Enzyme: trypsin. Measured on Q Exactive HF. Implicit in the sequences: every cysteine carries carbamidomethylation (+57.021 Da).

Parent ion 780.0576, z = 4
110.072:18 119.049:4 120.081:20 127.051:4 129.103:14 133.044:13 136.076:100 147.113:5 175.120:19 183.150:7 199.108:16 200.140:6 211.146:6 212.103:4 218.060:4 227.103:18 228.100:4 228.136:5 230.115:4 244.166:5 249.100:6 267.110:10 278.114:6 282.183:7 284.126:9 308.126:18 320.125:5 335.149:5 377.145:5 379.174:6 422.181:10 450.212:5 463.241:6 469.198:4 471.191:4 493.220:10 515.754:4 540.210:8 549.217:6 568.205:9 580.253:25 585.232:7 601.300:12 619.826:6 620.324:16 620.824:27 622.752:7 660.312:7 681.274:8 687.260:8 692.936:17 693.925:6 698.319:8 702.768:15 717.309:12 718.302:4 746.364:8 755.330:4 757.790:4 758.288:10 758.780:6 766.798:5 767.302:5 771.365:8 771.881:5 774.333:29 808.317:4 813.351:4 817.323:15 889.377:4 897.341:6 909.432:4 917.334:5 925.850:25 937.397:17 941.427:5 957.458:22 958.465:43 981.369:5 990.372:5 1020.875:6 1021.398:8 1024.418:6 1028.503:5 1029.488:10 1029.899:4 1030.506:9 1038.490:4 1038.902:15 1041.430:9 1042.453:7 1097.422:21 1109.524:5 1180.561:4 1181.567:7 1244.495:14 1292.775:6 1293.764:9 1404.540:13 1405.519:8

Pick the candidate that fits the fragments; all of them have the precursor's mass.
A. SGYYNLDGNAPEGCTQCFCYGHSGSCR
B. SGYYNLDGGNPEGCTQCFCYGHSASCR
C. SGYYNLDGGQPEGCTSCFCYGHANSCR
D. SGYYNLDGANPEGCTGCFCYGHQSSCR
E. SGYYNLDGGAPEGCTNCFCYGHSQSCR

SGYYNLDGGNPEGCTQCFCYGHSASCR, choice B. b and y ions matched to peaks: 9 for A, 28 for B, 9 for C, 10 for D and 10 for E.

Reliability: near certain
Labelled peaks: 110.072 -> H immonium, 120.081 -> F immonium, 127.051 -> b2-18, 133.044 -> C(cam) immonium, 136.076 -> Y immonium, 175.120 -> y1, 199.108 -> internal PE-28, 200.140 -> internal NL-28, 212.103 -> internal NP, 218.060 -> internal GC, 227.103 -> internal PE, 228.136 -> internal NL, 230.115 -> internal TQ, 278.114 -> internal YN, 284.126 -> internal PEG, 308.126 -> b3, 335.149 -> y2, 422.181 -> y3, 469.198 -> y8^2+, 471.191 -> b4, 493.220 -> y4, 540.210 -> y9-18^2+, 549.217 -> y9^2+, 568.205 -> b5-17, 580.253 -> y5, 585.232 -> b5, 622.752 -> y10^2+, 692.936 -> y17^3+, 698.319 -> b6, 702.768 -> y11^2+, 717.309 -> y6, 757.790 -> y12-18^2+, 758.288 -> y12-17^2+, 766.798 -> y12^2+, 767.302 -> y12^2+ iso1, 774.333 -> y7, 808.317 -> y13-18^2+, 813.351 -> b7, 817.323 -> y13^2+, 897.341 -> y14^2+, 917.334 -> y15-17^2+, 925.850 -> y15^2+, 937.397 -> y8, 981.369 -> y16-18^2+, 990.372 -> y16^2+, 1024.418 -> b10-17, 1029.899 -> y17-18^2+, 1038.902 -> y17^2+, 1041.430 -> b10, 1097.422 -> y9, 1244.495 -> y10, 1404.540 -> y11